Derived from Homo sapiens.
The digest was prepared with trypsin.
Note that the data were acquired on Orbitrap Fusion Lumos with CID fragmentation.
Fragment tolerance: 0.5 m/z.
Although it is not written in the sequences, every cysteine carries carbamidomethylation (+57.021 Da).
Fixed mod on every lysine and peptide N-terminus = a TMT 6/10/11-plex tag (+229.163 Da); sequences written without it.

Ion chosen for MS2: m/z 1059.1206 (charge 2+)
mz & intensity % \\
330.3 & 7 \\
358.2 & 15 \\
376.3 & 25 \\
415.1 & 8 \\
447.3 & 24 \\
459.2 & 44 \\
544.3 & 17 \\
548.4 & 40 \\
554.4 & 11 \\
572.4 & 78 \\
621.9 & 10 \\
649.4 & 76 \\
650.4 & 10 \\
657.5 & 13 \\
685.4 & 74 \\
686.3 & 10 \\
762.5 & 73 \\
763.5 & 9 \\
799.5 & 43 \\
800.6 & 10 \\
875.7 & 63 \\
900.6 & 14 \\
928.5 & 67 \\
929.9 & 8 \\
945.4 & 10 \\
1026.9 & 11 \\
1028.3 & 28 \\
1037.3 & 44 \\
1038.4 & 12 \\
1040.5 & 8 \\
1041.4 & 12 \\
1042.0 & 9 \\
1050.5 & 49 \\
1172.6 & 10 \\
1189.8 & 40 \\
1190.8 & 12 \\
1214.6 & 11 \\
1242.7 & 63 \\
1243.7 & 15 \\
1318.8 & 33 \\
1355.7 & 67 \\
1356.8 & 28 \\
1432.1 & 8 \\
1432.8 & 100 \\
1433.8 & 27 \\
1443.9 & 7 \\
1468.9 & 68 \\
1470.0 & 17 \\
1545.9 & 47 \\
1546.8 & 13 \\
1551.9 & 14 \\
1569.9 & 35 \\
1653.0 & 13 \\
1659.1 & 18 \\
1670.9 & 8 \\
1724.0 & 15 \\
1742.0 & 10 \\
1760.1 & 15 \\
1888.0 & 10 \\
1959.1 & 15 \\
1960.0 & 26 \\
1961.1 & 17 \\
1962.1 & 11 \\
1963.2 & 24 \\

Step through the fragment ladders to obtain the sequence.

A precursor at m/z 1059.1206 with charge 2+ means a neutral mass of 2116.227 Da.

y series, read from the C-terminus, beginning at water plus a proton (19.018):
y1 376.3: +357.3 = K(+229.16)
y2 447.3: +71.0 = A
y3 548.4: +101.1 = T
y4 649.4: +101.0 = T
y5 762.5: +113.1 = L/I
y6 875.7: +113.2 = L/I
y8 1189.8: +314.1 = a gap consistent with Q + W
y9 1318.8: +129.0 = E
y10 1432.8: +114.0 = N
y11 1545.9: +113.1 = L/I
y12 1659.1: +113.2 = L/I
y13 1760.1: +101.0 = T
From the end of the y ladder to the whole peptide (MH+): 357.1 = a gap consistent with Q, or A + G, after taking off the terminal +229.16

Beginning at a proton (1.007), read the b ions from the N-terminus:
b 358.2: +357.2 = a gap consistent with Q, or A + G, after taking off the terminal +229.16
b 459.2: +101.0 = T
b 572.4: +113.2 = L/I
b 685.4: +113.0 = L/I
b 799.5: +114.1 = N
b 928.5: +129.0 = E
b 1242.7: +314.2 = a gap consistent with Q + W
b 1355.7: +113.0 = L/I
b 1468.9: +113.2 = L/I
b 1569.9: +101.0 = T
b 1670.9: +101.0 = T
b 1742.0: +71.1 = A
Last b ion to whole peptide (MH+, less water): 357.2 = K(+229.16)

That gives [gap 357.2]TLLNE[gap 314.2]LLTTAK; these steps do not settle the rest. L is written for L/I.

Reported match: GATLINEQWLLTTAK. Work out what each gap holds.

357.2: (tmt)-GA, 357.222 by calculation
314.2: QW, 314.138 by calculation
Whole peptide: calculated 2116.230 Da, measured 2116.227.

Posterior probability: 99%
Peak assignments: a2 = 330.3 | b2 = 358.2 | y1 = 376.3 | y2 = 447.3 | b3 = 459.2 | a4 = 544.3 | y3 = 548.4 | b4-H2O = 554.4 | b4 = 572.4 | y4 = 649.4 | y4 isotope = 650.4 | a5 = 657.5 | b5 = 685.4 | b5 isotope = 686.3 | y5 = 762.5 | y5 isotope = 763.5 | b6 = 799.5 | b6 isotope = 800.6 | y6 = 875.7 | a7 = 900.6 | b7 = 928.5 | precursor-H2O²⁺ = 1050.5 | y8 = 1189.8 | y8 isotope = 1190.8 | b9 = 1242.7 | b9 isotope = 1243.7 | y9 = 1318.8 | b10 = 1355.7 | b10 isotope = 1356.8 | y10 = 1432.8 | y10 isotope = 1433.8 | b11 = 1468.9 | b11 isotope = 1470.0 | y11 = 1545.9 | y11 isotope = 1546.8 | b12-H2O = 1551.9 | b12 = 1569.9 | b13-H2O = 1653.0 | y12 = 1659.1 | b13 = 1670.9 | b14-H2O = 1724.0 | b14 = 1742.0 | y13 = 1760.1